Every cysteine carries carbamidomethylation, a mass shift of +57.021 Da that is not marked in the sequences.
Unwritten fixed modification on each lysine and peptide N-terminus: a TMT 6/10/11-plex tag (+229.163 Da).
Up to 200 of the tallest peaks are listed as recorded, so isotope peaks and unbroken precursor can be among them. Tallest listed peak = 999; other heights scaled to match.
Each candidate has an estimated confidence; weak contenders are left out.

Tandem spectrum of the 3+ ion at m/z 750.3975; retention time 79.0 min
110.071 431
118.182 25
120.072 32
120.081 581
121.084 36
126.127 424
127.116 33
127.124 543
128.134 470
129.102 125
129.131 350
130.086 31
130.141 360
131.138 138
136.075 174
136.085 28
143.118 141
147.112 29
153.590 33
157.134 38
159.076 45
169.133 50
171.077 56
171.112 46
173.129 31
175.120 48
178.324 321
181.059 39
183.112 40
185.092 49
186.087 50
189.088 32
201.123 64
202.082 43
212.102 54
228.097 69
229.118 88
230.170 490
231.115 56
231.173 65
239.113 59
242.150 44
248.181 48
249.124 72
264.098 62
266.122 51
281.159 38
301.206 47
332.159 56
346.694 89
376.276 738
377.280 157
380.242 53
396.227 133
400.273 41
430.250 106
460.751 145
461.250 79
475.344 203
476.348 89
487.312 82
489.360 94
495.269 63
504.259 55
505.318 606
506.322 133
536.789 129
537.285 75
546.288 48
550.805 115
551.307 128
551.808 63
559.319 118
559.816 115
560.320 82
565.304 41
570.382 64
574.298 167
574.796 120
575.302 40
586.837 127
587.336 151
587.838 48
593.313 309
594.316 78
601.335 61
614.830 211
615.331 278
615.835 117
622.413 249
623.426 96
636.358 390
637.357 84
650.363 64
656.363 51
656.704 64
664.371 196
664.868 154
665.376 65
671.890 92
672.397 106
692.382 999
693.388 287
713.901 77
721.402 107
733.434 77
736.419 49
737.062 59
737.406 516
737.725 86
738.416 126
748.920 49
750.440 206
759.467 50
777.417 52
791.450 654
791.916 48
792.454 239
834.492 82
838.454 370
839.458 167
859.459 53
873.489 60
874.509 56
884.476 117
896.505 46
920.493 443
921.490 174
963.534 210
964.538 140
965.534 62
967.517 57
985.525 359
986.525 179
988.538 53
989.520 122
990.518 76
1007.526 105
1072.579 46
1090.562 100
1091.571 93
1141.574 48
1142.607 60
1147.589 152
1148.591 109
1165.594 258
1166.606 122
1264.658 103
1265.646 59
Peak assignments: Imm-F 120.081, Imm-F isotope 121.084, reporter 126.127, reporter 127.124, reporter 128.134, reporter 129.131, reporter 130.141, reporter 131.138, Imm-Y 136.075, int. TG 159.076, int. ST-H2O 171.077, int. ST 189.088, int. VE-CO 201.123, int. VE 229.118, whole tag 230.170, int. FT-H2O 231.115, whole tag isotope 231.173, int. FT 249.124, b1 301.206, y1 376.276, y1 isotope 377.280, b2 430.250, y2-H2O 487.312, y2 505.318, y2 isotope 506.322, b3 593.313, b3 isotope 594.316, y3 636.358, y3 isotope 637.357, b4 692.382, b4 isotope 693.388, y4 737.406, y4 isotope 738.416, b5 791.450, b5 isotope 792.454, y5 838.454, y5 isotope 839.458, b6 920.493, b6 isotope 921.490, y6-H2O 967.517, y6 985.525, y6 isotope 986.525, b7-H2O 989.520, b7-H2O isotope 990.518, b7 1007.526, b8-H2O 1090.562, b8-H2O isotope 1091.571, b9-H2O 1147.589, b9-H2O isotope 1148.591, b9 1165.594, b9 isotope 1166.606, b10 1264.658
Call: AEYVVESTGVFTTMEK [0.99]
Elemental formula: C95[13C]8H163N19[15N]2O32S
Calculated mass: 2248.1703 Da
Precursor error: +0.2 ppm
Share of listed intensity explained: 59%
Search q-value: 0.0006
Source protein: Glyceraldehyde-3-phosphate dehydrogenase (GAPDH, P04406)
Location: 92-107
Observed mass: 2248.171 Da
Peptide ends: one end was not made by the enzyme
Stretches of unproven order: T8-G9

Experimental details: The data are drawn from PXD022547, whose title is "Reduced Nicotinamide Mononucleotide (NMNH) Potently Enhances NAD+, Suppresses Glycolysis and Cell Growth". The sample was obtained from Homo sapiens. Conditions of this sample: material: cultured cells. Digestion was done with trypsin. Acquisition: HCD on Orbitrap Fusion Lumos.